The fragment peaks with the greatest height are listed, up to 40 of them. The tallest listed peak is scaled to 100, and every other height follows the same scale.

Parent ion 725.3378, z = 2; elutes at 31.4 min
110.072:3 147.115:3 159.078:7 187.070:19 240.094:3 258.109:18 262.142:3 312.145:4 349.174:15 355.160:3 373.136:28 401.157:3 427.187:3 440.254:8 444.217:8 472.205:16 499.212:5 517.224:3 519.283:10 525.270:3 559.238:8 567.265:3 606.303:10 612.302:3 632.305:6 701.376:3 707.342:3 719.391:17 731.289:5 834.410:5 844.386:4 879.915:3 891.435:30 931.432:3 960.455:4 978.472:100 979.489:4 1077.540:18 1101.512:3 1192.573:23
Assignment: DAADVSGDLSGLSDK (confidence 99%)
Modified residues: none
Monoisotopic mass: 1448.6631 Da
Mass error: -1.4 ppm
Explained intensity: 84%
Bond coverage: 12 of 14
Measured neutral mass: 1448.661 Da
Marked peaks: [(147.115, "y1"), (159.078, "a2"), (187.070, "b2"), (240.094, "b3-H2O"), (258.109, "b3"), (262.142, "y2"), (349.174, "y3"), (373.136, "b4"), (472.205, "b5"), (519.283, "y5"), (559.238, "b6"), (606.303, "y6"), (632.305, "y13(2+)"), (701.376, "y7-H2O"), (719.391, "y7"), (731.289, "b8"), (834.410, "y8"), (891.435, "y9"), (960.455, "y10-H2O"), (978.472, "y10"), (1077.540, "y11"), (1101.512, "b12"), (1192.573, "y12")]

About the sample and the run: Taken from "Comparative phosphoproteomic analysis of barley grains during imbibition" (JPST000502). Sample conditions: organism: Hordeum vulgare; strain: Golden Promise; material: embryo; extract: phosphopeptide enrichment (HAMMOC, titania). The peptides result from digestion with trypsin. Acquired on TripleTOF 5600.